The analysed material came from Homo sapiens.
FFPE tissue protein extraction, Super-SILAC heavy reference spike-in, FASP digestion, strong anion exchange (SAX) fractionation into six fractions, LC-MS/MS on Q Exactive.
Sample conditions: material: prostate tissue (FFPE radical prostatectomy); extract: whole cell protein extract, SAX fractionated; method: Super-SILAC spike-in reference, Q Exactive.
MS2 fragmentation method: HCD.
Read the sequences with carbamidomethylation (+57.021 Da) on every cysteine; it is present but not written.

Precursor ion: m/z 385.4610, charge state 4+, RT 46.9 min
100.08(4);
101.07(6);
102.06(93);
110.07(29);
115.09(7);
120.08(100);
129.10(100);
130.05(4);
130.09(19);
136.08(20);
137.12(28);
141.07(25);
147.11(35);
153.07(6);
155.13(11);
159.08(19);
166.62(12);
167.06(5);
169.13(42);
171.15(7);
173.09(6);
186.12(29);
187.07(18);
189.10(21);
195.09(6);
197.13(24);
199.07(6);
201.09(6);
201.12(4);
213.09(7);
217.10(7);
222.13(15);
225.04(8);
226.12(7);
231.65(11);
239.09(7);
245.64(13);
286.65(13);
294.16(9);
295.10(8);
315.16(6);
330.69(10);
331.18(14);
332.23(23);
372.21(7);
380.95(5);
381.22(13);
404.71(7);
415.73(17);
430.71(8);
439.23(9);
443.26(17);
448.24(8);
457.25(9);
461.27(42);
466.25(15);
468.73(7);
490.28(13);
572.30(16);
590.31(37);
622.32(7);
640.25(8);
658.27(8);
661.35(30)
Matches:
#1 PVVGHLGTSTEEGKK [0.99]
Mods: none; Formula: C66H111N19O23; Theoretical neutral mass: 1537.8100 Da; Precursor error: +3.2 ppm; Share of listed intensity explained: 57%; Bond coverage: 10 of 14; Species: Homo sapiens; Neutral mass: 1537.815 Da; Order not shown by the fragments: P1-V2, G4-H5, S9-T10, G13-K14
Labelled peaks:
ion	m/z
y1-H2O	129.10
immonium E	102.06
a2	169.13
y4	461.27
y5	590.31
y1	147.11
immonium H	110.07
b2	197.13
y3	332.23
y1-NH3	130.09
y4-H2O	443.26
b9-H2O²⁺	415.73
y5-H2O	572.30
b10-H2O²⁺	466.25
y4-H2O²⁺	222.13
y5-H2O²⁺	286.65
b5	490.28
b5²⁺	245.64
b8²⁺	381.22
y3²⁺	166.62
b7²⁺	330.69
internal VGH	294.16
y13³⁺	448.24
b8-H2O²⁺	372.21
y9²⁺	468.73
y12²⁺	622.32
internal EGK	315.16